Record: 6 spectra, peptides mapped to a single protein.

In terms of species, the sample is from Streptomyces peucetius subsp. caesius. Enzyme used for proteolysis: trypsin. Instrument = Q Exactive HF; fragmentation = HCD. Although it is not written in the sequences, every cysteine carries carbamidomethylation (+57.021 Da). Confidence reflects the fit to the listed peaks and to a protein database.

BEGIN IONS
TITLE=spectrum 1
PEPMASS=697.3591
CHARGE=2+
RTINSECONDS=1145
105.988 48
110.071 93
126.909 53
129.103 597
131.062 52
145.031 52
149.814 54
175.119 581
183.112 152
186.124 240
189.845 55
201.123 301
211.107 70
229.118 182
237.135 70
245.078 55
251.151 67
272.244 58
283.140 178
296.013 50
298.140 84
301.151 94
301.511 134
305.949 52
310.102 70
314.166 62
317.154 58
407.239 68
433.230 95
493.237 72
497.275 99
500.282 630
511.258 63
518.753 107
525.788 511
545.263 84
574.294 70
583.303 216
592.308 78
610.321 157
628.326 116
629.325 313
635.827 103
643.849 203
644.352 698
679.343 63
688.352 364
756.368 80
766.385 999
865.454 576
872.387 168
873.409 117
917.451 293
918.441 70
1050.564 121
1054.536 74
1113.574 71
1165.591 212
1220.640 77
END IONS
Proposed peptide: EVDGKVHEPVER
ID confidence: 0.99
Peak annotations: 175.119 (y1), 500.282 (y4), 629.325 (y5), 766.385 (y6), 865.454 (y7), 433.230 (y7++), 497.275 (y8++), 1050.564 (y9), 525.788 (y9++), 1165.591 (y10), 583.303 (y10++), 229.118 (b2), 628.326 (b6), 574.294 (y10-H2O++), 211.107 (b2-H2O), 610.321 (b6-H2O), 201.123 (a2), 688.352 (precursor-H2O++), 186.124 (internal GK), 237.135 (internal VH), 301.151 (internal DGK), 110.071 (Imm-H)

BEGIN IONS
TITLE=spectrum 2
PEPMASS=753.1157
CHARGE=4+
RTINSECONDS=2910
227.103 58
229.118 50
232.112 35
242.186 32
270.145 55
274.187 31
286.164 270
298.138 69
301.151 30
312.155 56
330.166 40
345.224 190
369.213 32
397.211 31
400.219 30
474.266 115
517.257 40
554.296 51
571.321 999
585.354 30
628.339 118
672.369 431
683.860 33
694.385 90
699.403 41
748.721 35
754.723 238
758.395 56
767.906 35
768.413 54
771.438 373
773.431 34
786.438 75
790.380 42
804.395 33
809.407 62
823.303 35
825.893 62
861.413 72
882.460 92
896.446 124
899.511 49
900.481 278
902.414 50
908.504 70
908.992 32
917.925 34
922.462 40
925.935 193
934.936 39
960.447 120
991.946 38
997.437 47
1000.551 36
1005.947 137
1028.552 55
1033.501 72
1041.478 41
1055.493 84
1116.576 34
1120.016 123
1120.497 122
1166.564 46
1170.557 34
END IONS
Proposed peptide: KLSLEQSLEFCRDDECVEVTPEAVR
ID confidence: 0.99
Peak annotations: 274.187 (y2), 345.224 (y3), 474.266 (y4), 571.321 (y5), 286.164 (y5++), 672.369 (y6), 771.438 (y7), 900.481 (y8), 242.186 (b2), 699.403 (b6), 786.438 (b7), 899.511 (b8), 1028.552 (b9), 861.413 (b14++), 925.935 (b15++), 1005.947 (b16++), 1055.493 (b17++), 1120.016 (b18++), 554.296 (y5-NH3), 882.460 (y8-H2O), 997.437 (b16-NH3++), 227.103 (internal PE), 229.118 (internal VE), 298.138 (internal PEA), 312.155 (internal SLE-H2O), 330.166 (internal SLE), 397.211 (internal PEAV)

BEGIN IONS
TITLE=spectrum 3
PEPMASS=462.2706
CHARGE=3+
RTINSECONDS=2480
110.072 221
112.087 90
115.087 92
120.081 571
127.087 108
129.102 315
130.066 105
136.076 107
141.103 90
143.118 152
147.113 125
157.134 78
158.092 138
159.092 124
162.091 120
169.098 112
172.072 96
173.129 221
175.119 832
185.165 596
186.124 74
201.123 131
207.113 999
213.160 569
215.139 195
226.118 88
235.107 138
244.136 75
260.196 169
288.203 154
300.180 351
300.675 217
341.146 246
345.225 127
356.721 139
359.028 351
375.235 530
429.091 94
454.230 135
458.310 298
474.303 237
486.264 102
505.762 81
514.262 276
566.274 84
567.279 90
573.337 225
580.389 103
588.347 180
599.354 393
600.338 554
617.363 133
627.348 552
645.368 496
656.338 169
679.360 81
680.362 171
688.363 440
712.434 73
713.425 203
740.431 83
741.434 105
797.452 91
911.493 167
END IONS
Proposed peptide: LDRELIGNVSLR
ID confidence: 0.99
Peak annotations: 175.119 (y1), 288.203 (y2), 375.235 (y3), 474.303 (y4), 588.347 (y5), 645.368 (y6), 514.262 (b4), 627.348 (b5), 740.431 (b6), 797.452 (b7), 911.493 (b8), 158.092 (y1-NH3), 201.123 (a2), 486.264 (a4), 599.354 (a5), 712.434 (a6), 112.087 (Imm-R-NH3)
Likely co-fragmented peptide: SFDDLGIR (2+, m/z 461.74): 235.107 (b2), 345.225 (y3), 458.310 (y4), 573.337 (y5), 688.363 (y6)

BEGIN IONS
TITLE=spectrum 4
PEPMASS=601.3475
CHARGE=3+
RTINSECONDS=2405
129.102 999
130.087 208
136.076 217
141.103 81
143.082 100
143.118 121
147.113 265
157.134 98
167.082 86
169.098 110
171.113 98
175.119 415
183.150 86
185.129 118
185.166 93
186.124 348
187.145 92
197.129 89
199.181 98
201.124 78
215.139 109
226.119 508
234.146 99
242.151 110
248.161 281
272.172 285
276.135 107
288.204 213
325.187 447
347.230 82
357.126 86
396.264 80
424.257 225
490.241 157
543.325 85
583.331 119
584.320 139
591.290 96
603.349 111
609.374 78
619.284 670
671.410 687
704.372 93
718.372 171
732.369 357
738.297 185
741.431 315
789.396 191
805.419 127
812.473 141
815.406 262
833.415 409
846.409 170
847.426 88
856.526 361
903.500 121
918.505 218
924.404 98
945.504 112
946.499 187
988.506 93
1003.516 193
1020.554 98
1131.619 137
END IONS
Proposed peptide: REGFELTIGKPQVVTK
ID confidence: 0.99
Peak annotations: 147.113 (y1), 248.161 (y2), 347.230 (y3), 671.410 (y6), 856.526 (y8), 490.241 (b4), 619.284 (b5), 732.369 (b6), 833.415 (b7), 946.499 (b8), 1003.516 (b9), 1131.619 (b10), 129.102 (y1-H2O), 130.087 (y1-NH3), 215.139 (y4-NH3++), 815.406 (b7-H2O), 591.290 (a5), 704.372 (a6), 805.419 (a7), 918.505 (a8), 325.187 (internal PQV), 396.264 (internal IGKP), 424.257 (internal PQVV)

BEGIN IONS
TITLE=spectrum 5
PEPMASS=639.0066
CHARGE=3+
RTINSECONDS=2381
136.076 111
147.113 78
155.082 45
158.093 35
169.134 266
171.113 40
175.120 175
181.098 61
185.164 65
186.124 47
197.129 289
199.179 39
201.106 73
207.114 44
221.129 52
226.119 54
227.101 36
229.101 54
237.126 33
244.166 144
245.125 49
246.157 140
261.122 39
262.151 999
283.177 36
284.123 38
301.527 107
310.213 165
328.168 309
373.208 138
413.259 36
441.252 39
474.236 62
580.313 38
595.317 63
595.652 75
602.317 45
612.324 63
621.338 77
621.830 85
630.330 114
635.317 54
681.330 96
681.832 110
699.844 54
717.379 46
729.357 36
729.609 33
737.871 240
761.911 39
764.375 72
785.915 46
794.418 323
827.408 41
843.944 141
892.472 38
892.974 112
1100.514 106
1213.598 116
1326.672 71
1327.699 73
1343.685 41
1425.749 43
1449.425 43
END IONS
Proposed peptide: MPVILCINKTDRPDSR
ID confidence: 0.90
Peak annotations: 175.120 (y1), 262.151 (y2), 474.236 (y4), 630.330 (y5), 681.330 (y11++), 737.871 (y12++), 794.418 (y13++), 843.944 (y14++), 892.472 (y15++), 595.317 (y15+++), 229.101 (b2), 328.168 (b3), 441.252 (b4), 158.093 (y1-NH3), 245.125 (y2-NH3), 612.324 (y5-H2O), 729.357 (y12-NH3++), 785.915 (y13-NH3++), 201.106 (a2), 413.259 (a4), 169.134 (internal PV-CO), 197.129 (internal PV), 310.213 (internal PVI), 595.652 (y15+++ isotope), 681.832 (y11++ isotope)

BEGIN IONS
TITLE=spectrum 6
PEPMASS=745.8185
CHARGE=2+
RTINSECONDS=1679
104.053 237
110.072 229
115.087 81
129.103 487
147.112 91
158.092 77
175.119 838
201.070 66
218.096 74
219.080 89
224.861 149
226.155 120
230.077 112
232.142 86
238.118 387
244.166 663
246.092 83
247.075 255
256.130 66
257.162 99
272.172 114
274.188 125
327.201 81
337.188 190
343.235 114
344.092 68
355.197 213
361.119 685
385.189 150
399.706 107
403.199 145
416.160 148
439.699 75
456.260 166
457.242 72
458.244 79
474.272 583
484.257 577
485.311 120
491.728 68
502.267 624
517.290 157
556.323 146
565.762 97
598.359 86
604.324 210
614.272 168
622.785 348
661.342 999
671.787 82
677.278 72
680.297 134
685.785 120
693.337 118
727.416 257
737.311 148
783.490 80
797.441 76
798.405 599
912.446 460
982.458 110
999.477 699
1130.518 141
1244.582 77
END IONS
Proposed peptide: MDNMSNHGSGWVR
ID confidence: 0.99
Peak annotations: 175.119 (y1), 274.188 (y2), 517.290 (y4), 604.324 (y5), 661.342 (y6), 798.405 (y7), 399.706 (y7++), 912.446 (y8), 999.477 (y9), 1130.518 (y10), 565.762 (y10++), 622.785 (y11++), 680.297 (y12++), 247.075 (b2), 361.119 (b3), 158.092 (y1-NH3), 257.162 (y2-NH3), 982.458 (y9-NH3), 491.728 (y9-NH3++), 614.272 (y11-NH3++), 671.787 (y12-NH3++), 344.092 (b3-NH3), 219.080 (a2), 737.311 (precursor-NH3++), 218.096 (internal NM-CO), 230.077 (internal DN), 246.092 (internal NM), 104.053 (Imm-M), 110.072 (Imm-H)

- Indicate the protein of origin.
  Large ribosomal subunit assembly factor BipA (typA, A0ABY6IB10).

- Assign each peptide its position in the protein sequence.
  MPVILCINKTDRPDSR (131-146), LDRELIGNVSLR (364-375), REGFELTIGKPQVVTK (404-419), EVDGKVHEPVER (420-431), MDNMSNHGSGWVR (455-467), KLSLEQSLEFCRDDECVEVTPEAVR (590-614).

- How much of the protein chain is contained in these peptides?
  Covered: 94 of 635 residues = 15%.